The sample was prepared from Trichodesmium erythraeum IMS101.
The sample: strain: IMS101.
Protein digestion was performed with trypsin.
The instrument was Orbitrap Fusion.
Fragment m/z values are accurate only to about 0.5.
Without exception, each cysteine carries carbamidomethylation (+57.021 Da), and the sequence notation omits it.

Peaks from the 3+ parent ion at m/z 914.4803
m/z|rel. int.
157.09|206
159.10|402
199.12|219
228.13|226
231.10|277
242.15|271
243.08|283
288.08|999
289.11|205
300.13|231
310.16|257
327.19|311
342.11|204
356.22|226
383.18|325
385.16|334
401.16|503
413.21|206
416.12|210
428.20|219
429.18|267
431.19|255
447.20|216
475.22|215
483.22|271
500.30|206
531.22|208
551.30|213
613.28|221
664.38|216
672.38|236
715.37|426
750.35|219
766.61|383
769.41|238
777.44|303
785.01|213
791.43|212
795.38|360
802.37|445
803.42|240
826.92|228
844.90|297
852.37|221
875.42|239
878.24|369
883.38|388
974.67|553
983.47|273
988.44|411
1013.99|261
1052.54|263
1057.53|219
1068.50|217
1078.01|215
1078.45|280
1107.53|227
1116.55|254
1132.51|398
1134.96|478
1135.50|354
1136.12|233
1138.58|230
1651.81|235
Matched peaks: 159.10 is b2 | 288.08 is b3 | 310.16 is y2 | 383.18 is b4-H2O | 401.16 is b4 | 551.30 is y4 | 613.28 is b6-NH3 | 664.38 is y5 | 769.41 is y13(2+) | 777.44 is y6 | 802.37 is b15(2+) | 826.92 is y14(2+) | 883.38 is y15(2+) | 983.47 is y17(2+) or b18(2+) | 1107.53 is y19(2+) | 1138.58 is y9 | 1651.81 is y14
Matches: {"TGELQTFSLLNADVNSHHILQLYK": "almost certain, 99%"}
PTMs: none
Elemental formula: C123H193N33O38
Theoretical neutral mass: 2740.4184 Da
Mass error: +0.2 ppm
Backbone bonds with an ion: 12 of 23
Protein match: Multicopper oxidase, type 2 (Tery_5023, Q10UY9)
Position in protein: 371-394
Organism: Trichodesmium erythraeum
Measured neutral mass: 2740.419 Da
Order not shown by the fragments: T1-G2, T6-L9, A12-N15, S16-H18, Q21-L22, Y23-K24